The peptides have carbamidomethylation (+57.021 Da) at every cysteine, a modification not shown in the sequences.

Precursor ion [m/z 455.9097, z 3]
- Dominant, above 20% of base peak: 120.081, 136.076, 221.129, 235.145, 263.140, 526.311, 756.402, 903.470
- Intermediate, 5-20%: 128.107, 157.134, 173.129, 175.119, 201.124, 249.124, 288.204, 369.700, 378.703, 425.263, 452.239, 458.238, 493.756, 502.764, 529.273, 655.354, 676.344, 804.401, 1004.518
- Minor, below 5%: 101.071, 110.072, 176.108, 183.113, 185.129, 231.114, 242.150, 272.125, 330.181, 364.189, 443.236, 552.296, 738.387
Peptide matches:
  VYVTFTETHIR (99%)
PTMs: none
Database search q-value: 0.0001
Precursor neutral mass: 1364.707 Da
Explained peaks: y1+ (175.119); y2+ (288.204); y3+ (425.263); y4+ (526.311); y5+ (655.354); y6+ (756.402); y6++ (378.703); y7+ (903.470); y7++ (452.239); y8+ (1004.518); y8++ (502.764); y9++ (552.296); b2+ (263.140); y6-H2O+ (738.387); y6-H2O++ (369.700); y7-H2O++ (443.236); y8-H2O++ (493.756); a2+ (235.145); VT-CO internal (173.129); VT-H2O internal (183.113); VT internal (201.124); TF-CO internal (221.129); TF-H2O internal (231.114); TF internal (249.124); YVT internal (364.189); imm. H (110.072); imm. F (120.081); imm. Y (136.076)

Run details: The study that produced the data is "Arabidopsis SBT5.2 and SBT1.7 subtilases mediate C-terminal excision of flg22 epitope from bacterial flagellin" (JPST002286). Apoplastic fluid or o-chlorophenol-extracted culture medium proteins (or gel pieces) reduced with TCEP, alkylated, Lys-C/trypsin digested, C18 desalted; flagellin digests extracted without trypsin. Nano-LC C18, Q Exactive DDA, HCD top10. The sample: organism: Arabidopsis thaliana; strain: Columbia; material: submerged culture medium; genotype: wild type; medium: B5 liquid medium with 1% sucrose; extract: Lys-C/trypsin digest. The digest was prepared with trypsin. Acquisition: HCD on Q Exactive.